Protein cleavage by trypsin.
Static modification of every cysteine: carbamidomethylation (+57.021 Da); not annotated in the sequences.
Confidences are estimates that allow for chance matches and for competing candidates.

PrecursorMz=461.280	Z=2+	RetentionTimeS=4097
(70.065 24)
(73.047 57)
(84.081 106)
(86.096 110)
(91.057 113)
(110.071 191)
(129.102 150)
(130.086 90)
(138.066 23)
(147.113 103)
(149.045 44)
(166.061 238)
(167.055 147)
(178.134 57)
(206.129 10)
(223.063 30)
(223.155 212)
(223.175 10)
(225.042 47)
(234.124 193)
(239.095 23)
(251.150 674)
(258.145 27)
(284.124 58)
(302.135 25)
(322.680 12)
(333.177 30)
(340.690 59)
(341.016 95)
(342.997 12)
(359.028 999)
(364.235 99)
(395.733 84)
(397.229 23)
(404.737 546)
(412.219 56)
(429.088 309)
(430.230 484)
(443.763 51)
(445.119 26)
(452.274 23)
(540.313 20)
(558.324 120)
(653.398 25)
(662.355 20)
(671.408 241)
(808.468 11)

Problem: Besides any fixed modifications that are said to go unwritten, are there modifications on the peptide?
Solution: No.

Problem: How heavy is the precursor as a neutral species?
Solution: 920.545 Da = 2 × (m/z − 1.00728).

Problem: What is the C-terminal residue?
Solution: Lysine, i.e. K.

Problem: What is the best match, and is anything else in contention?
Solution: LHLKPGEK - near certain

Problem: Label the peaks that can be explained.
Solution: y1+ +K (147.113) | y3+ +GE (333.177) | y4+ +P (430.230) | y5+ +K (558.324) | y6+ +L (671.408) | y7+ +H (808.468) | y7++ (404.737) | b2+ +LH (251.150) | b3+ +L (364.235) | y1-H2O+ (129.102) | y1-NH3+ (130.086) | y2-H2O+ (258.145) | y4-H2O+ (412.219) | y5-H2O+ (540.313) | y6-H2O+ (653.398) | y7-H2O++ (395.733) | a2+ (223.155) | prec-H2O++ (452.274) | int. PGE (284.124) | imm(P) (70.065) | imm(K-NH3) (84.081) | imm(L/I) (86.096) | imm(H) (110.071)

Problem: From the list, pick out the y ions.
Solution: y1, y3, y4, y5, y6 and y7.

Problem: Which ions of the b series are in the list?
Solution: b2 and b3.

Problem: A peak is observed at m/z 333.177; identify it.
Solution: m/z: 333.177 | Ion: y3+ | Description: the last 3 residues (GEK), charge 1+